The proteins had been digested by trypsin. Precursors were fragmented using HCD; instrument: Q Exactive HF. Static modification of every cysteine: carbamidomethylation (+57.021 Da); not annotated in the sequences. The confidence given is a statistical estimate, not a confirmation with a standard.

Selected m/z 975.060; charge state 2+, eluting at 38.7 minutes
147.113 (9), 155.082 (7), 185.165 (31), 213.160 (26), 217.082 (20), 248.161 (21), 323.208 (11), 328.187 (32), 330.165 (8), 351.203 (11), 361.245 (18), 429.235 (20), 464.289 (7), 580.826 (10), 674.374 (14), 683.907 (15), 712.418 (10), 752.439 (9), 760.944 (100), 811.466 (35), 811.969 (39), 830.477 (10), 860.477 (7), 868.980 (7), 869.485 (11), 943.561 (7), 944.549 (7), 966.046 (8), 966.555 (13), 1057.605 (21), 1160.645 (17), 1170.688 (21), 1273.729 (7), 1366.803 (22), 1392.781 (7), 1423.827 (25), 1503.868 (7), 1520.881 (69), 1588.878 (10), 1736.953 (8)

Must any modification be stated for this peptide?
Modifications to report: none.

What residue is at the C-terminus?
Lysine [K].

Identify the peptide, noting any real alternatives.
  VLDTPGPVLNLRPTDITK: 99%

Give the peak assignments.
147.113 [y(1)]; 155.082 [internal-PG]; 185.165 [a(2)]; 213.160 [b(2)]; 217.082 [internal-DT]; 248.161 [y(2)]; 328.187 [b(3)]; 330.165 [internal-LDT]; 351.203 [internal-PGPV]; 361.245 [y(3)]; 429.235 [b(4)]; 464.289 [internal-PGPVL]; 674.374 [y(6)]; 683.907 [y(12)^2]; 712.418 [y(13)^2]; 760.944 [y(14)^2]; 811.466 [y(15)^2]; 811.969 [y(15)^2 isotope]; 830.477 [y(7)]; 860.477 [y(16)-NH3^2]; 868.980 [y(16)^2]; 869.485 [y(16)^2 isotope]; 943.561 [y(8)]; 966.046 [parent-H2O^2]; 966.555 [parent-H2O^2 isotope]; 1057.605 [y(9)]; 1170.688 [y(10)]; 1366.803 [y(12)]; 1423.827 [y(13)]; 1503.868 [y(14)-NH3]; 1520.881 [y(14)]; 1588.878 [b(15)]; 1736.953 [y(16)]

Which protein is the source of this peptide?
Titin (A0A480SN35), residues 15639 to 15656 (other genes whose proteins hold it: 19).

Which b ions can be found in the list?
b2, b3, b4 and b15.

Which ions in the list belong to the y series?
y1, y2, y3, y6, y7, y8, y9, y10, y12, y13, y14, y15 and y16.